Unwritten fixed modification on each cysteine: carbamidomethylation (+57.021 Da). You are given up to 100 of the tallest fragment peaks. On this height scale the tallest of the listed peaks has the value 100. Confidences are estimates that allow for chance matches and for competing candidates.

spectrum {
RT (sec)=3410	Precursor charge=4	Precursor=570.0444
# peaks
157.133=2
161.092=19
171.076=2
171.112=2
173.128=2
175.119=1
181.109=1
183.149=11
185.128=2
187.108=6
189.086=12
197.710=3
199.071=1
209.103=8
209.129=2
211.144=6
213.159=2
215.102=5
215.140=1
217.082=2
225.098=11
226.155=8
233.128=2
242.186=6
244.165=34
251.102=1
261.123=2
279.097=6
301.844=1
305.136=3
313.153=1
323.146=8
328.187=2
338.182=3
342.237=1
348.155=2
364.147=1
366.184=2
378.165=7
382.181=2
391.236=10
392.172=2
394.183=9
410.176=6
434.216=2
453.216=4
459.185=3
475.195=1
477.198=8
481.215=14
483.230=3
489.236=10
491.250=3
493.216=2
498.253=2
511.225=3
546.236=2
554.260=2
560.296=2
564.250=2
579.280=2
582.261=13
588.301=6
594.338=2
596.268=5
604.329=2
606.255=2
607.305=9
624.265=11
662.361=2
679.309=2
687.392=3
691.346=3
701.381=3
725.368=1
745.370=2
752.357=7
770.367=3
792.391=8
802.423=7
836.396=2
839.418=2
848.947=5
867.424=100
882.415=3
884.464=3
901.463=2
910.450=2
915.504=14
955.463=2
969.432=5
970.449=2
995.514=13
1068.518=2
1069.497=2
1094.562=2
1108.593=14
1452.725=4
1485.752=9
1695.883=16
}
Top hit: TSGQHAPLYDVLKPYSEFPK - 99%
Mods: none
Formula: C106H157N25O31
Monoisotopic mass: 2276.1477 Da
Bonds covered: 14 of 19
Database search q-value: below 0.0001
From protein: TauD/TfdA-like domain-containing protein (SMACR_02737, A0A8S9A6P8)
Measured neutral mass: 2276.148 Da
Interpreted peaks: 867.424 -> y7, 244.165 -> y2, 161.092 -> a2, 1695.883 -> y14, 1108.593 -> y9, 582.261 -> b6, 995.514 -> y8, 189.086 -> b2, 624.265 -> internal-PYSEF, 183.149 -> internal-PL-CO, 391.236 -> y3, 607.305 -> y5, 394.183 -> internal-GQHA, 1485.752 -> y12, 209.103 -> internal-HA, 792.391 -> b8, 477.198 -> internal-PYSE, 323.146 -> internal-GQH, 226.155 -> y2-H2O, 752.357 -> y6-H2O, 378.165 -> internal-YDV, 242.186 -> internal-LK, 588.301 -> internal-PLYDV, 211.144 -> internal-PL, 410.176 -> internal-SGQH, 279.097 -> internal-YD, 187.108 -> internal-DV-CO, 215.102 -> internal-DV, 770.367 -> y6, 483.230 -> a5, 701.381 -> internal-PLYDVL, 511.225 -> b5, 491.250 -> internal-LYDV, 233.128 -> internal-PY-CO, 217.082 -> internal-SE, 261.123 -> internal-PY, 955.463 -> b9, 604.329 -> y10^2+, 564.250 -> b6-H2O, 171.076 -> b2-H2O, 493.216 -> b5-H2O, 348.155 -> internal-PYS, 434.216 -> y7^2+, 328.187 -> internal-DVL, 213.159 -> internal-VL, 498.253 -> y8^2+, 679.309 -> b7, 199.071 -> internal-SE-H2O, 251.102 -> internal-YS, 364.147 -> internal-SEF, 181.109 -> internal-HA-CO

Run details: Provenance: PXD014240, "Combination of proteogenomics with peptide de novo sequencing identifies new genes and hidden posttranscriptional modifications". The sample was taken from Sordaria macrospora. Sample details: strain: R19027 (wild type); genotype: wild type; genome: PRJNA391581; material: mycelium; time: 7 days; medium: BMM liquid medium; method: trypsin digestion, pH 8. The digest was prepared with trypsin.